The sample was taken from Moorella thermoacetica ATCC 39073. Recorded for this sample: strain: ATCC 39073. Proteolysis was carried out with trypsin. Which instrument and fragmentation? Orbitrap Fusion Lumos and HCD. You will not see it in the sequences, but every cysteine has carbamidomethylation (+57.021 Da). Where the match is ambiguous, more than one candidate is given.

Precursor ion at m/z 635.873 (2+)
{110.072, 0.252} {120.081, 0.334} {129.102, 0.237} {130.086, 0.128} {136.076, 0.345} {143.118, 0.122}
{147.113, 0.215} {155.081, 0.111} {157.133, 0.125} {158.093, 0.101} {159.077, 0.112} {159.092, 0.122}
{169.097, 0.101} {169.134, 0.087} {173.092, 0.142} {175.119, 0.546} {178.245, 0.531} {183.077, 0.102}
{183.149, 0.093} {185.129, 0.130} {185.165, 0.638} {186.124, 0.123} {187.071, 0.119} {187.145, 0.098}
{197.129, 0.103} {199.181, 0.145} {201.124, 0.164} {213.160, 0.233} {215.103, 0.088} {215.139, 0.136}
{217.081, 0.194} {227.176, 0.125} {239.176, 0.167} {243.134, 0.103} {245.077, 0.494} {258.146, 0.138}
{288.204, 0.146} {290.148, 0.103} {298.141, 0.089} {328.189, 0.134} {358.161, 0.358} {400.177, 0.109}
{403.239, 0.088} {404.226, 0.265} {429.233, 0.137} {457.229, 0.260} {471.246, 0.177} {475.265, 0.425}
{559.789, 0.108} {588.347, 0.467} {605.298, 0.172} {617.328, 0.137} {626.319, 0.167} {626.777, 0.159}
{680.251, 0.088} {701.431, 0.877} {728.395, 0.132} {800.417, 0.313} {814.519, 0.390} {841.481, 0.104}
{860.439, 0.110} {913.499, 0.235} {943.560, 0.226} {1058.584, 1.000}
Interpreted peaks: 175.119 is y1 +R, 404.226 is y4 +GTA, 475.265 is y5 +A, 588.347 is y6 +L, 701.431 is y7 +L, 814.519 is y8 +I, 943.560 is y9 +E, 1058.584 is y10 +D, 213.160 is b2 +LV, 328.189 is b3 +D, 457.229 is b4 +E, 158.093 is y1-17, 185.165 is a2, 429.233 is a4, 358.161 is internal DEI, 471.246 is internal DEIL
Proposed peptide: LVDEILLAGTAR
Probability correct: 99%
Modifications: none | Chemical formula: C56H99N15O18 | Monoisotopic mass: 1269.7293 Da | Matched intensity: 45% | Protein match: Tryptophan--tRNA ligase (trpS, Q2RH70) | Protein's organism: Moorella thermoacetica | Observed mass: 1269.731 Da